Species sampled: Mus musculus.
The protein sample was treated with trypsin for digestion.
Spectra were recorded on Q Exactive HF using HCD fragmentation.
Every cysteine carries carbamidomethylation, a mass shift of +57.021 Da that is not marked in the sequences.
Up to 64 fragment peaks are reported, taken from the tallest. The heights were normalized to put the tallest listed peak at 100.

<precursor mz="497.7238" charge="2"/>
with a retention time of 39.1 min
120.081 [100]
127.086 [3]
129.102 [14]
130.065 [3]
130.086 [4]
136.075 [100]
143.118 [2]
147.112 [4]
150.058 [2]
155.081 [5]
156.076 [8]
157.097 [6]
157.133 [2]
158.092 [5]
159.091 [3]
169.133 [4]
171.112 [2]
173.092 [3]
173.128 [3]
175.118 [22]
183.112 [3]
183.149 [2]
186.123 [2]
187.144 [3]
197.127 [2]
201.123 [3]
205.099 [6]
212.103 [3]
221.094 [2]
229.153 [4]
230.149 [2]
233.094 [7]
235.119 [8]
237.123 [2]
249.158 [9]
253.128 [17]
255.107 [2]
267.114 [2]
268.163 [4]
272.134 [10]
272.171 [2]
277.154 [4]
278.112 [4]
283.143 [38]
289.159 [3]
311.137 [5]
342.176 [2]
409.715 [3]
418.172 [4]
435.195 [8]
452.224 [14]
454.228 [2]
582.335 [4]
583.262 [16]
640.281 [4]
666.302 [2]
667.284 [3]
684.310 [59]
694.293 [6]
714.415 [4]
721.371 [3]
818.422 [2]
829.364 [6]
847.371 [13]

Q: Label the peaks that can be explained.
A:
- 175.118: y1
- 289.159: y2
- 452.224: y3
- 583.262: y4
- 684.310: y5
- 847.371: y6
- 311.137: b2
- 158.092: y1-NH3
- 272.134: y2-NH3
- 435.195: y3-NH3
- 666.302: y5-H2O
- 667.284: y5-NH3
- 829.364: y6-H2O
- 283.143: a2
- 205.099: int. TM-CO
- 233.094: int. TM
- 278.112: int. YN
- 120.081: imm F
- 136.075: imm Y

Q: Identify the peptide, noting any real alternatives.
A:
1. FYTMYNR (99%)

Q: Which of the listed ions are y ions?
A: y1, y2, y3, y4, y5 and y6.

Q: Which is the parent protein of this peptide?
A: NADH dehydrogenase [ubiquinone] flavoprotein 2, mitochondrial (Ndufv2, Q9D6J6), residues 117 to 123.

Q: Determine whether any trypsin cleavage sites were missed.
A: No, none.

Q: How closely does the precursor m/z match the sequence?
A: Taking 497.7262 as the calculated m/z, the error equals -4.8 ppm.